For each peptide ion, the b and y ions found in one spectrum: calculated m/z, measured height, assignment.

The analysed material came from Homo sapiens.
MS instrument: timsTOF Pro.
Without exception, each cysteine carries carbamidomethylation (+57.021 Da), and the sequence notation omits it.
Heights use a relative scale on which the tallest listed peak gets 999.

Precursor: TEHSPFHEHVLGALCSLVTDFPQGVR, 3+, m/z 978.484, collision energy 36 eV
* 686.326 <999> = b12²⁺
* 1240.131 <937> = y22²⁺
* 1116.031 <824> = b20²⁺
* 958.460 <799> = b17²⁺
* 1007.994 <699> = b18²⁺
* 703.389 <674> = y6
* 1189.565 <662> = b21²⁺
* 1380.166 <637> = b25²⁺
* 556.320 <624> = y5
* 1283.647 <599> = y23²⁺
* 818.416 <587> = y7
* 866.956 <562> = y16²⁺
* 721.844 <537> = b13²⁺
* 1302.121 <537> = b23²⁺
* 778.386 <500> = b14²⁺
* 858.402 <462> = b15²⁺
* 551.739 <437> = b9²⁺
* 601.273 <400> = b10²⁺
* 1218.648 <375> = y11
* 699.310 <350> = b6
* 1058.518 <350> = b19²⁺
* 657.815 <337> = b11²⁺
* 919.463 <312> = y8
* 331.209 <300> = y3
* 552.241 <287> = b5
* 368.156 <137> = b3
* 1018.532 <137> = y9
* 455.188 <125> = b4
* 901.918 <125> = b16²⁺
* 1562.800 <125> = y14

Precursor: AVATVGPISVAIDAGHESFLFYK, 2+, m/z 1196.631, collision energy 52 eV
* 310.176 <999> = y2
* 442.266 <736> = b5
* 709.424 <412> = b8
* 796.456 <403> = b9
* 596.340 <386> = b7
* 1198.589 <386> = y10
* 343.198 <263> = b4
* 966.562 <237> = b11
* 1313.616 <219> = y11
* 1497.737 <219> = y13
* 457.245 <202> = y3
* 499.287 <202> = b6
* 1070.531 <202> = y8
* 933.472 <193> = y7
* 895.525 <175> = b10
* 570.329 <96> = y4
* 717.397 <96> = y5
* 1127.552 <96> = y9
* 804.429 <88> = y6
* 1426.700 <88> = y12

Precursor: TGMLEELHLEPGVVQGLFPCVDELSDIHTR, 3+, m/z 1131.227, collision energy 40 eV
* 485.751 <999> = y8²⁺
* 1433.686 <950> = b26²⁺
* 879.928 <925> = y15²⁺
* 976.003 <765> = b18²⁺
* 276.167 <752> = y2
* 845.927 <654> = b16²⁺
* 902.469 <654> = b17²⁺
* 970.495 <641> = y8
* 1071.536 <579> = y19²⁺
* 532.244 <555> = b5
* 526.310 <542> = y4
* 721.341 <530> = y12²⁺
* 403.201 <493> = b4
* 817.416 <493> = b15²⁺
* 1376.172 <444> = b25²⁺
* 1153.556 <407> = b10
* 1344.621 <407> = y11
* 413.226 <395> = y3
* 661.286 <382> = b6
* 794.875 <370> = y13²⁺
* 1276.114 <358> = b23²⁺
* 1120.062 <333> = y20²⁺
* 1441.674 <333> = y12
* 1309.655 <308> = y23²⁺
* 641.337 <284> = y5
* 728.369 <123> = y6